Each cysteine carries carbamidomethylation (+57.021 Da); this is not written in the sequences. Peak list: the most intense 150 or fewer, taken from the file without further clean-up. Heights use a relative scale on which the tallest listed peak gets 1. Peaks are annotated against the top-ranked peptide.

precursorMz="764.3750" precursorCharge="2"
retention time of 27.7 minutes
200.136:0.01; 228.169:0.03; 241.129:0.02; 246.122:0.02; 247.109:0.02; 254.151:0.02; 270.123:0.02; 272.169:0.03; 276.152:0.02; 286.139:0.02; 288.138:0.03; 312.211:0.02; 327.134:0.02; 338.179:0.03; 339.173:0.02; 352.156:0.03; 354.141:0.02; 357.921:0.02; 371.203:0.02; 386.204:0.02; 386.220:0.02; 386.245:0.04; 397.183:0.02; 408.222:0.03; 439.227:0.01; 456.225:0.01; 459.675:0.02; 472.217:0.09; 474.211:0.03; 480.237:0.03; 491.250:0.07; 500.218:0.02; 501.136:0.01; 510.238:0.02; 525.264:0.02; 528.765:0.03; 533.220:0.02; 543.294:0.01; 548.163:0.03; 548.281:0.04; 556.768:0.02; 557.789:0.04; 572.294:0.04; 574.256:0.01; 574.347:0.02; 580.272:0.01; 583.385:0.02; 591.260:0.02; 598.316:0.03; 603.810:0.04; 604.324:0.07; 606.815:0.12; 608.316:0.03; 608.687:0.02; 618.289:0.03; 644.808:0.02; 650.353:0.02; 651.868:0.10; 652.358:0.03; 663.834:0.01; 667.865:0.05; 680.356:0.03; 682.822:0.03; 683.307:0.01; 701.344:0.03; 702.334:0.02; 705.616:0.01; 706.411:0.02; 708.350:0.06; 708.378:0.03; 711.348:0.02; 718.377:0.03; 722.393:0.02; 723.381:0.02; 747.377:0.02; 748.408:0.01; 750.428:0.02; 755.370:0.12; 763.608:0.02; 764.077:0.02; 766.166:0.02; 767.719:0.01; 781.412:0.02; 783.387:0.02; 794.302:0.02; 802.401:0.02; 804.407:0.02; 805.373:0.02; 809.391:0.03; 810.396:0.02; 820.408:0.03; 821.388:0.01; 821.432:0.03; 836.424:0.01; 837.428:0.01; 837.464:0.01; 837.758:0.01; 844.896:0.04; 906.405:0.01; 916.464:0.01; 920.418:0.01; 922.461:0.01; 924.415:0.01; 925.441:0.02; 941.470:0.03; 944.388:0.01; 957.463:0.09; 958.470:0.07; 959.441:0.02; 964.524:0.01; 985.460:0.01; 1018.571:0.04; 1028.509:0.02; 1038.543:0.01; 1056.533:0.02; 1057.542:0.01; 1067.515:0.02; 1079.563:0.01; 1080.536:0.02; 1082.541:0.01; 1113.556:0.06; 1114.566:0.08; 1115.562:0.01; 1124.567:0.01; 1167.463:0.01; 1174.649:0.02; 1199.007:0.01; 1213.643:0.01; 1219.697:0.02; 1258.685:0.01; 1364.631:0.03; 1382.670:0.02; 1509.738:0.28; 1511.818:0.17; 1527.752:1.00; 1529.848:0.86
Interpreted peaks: 288.138 -> a2, 354.141 -> int HTD, 386.204 -> y3-H2O, 397.183 -> b3-H2O, 472.217 -> b4, 474.211 -> y4-NH3, 491.250 -> y4, 528.765 -> y9 2+, 548.281 -> y10-H2O 2+, 604.324 -> y5, 606.815 -> y11 2+, 618.289 -> b11-H2O 2+, 680.356 -> a6, 682.822 -> b12-NH3 2+, 701.344 -> y6-H2O, 702.334 -> y6-NH3, 708.350 -> b6, 755.370 -> p-H2O 2+, 802.401 -> y7-H2O, 809.391 -> b7, 810.396 -> b7 isotope, 820.408 -> y7, 906.405 -> b8-H2O, 924.415 -> b8, 957.463 -> y8, 958.470 -> y8 isotope, 1038.543 -> y9-H2O, 1056.533 -> y9, 1057.542 -> y9 isotope, 1113.556 -> y10, 1114.566 -> y10 isotope, 1115.562 -> y10 2nd isotope, 1364.631 -> b12-NH3, 1527.752 -> p
Ranking: {"EWVGVHTDISEQK": "secure"}
Monoisotopic mass: 1526.7365 Da | Precursor mass error: -0.7 ppm | Intensity explained: 41% | Bonds covered: 8 of 12 | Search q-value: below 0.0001 | Source protein: histidine kinase (CCNA_03143, A0A0H3CBI6) | Position in protein: 238-250 | Organism: Caulobacter vibrioides

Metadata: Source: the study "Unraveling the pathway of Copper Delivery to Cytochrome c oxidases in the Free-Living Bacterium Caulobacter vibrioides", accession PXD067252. Organism(s): Caulobacter vibrioides NA1000. The enzyme used for digestion was trypsin. Mass spectrometer: timsTOF Pro.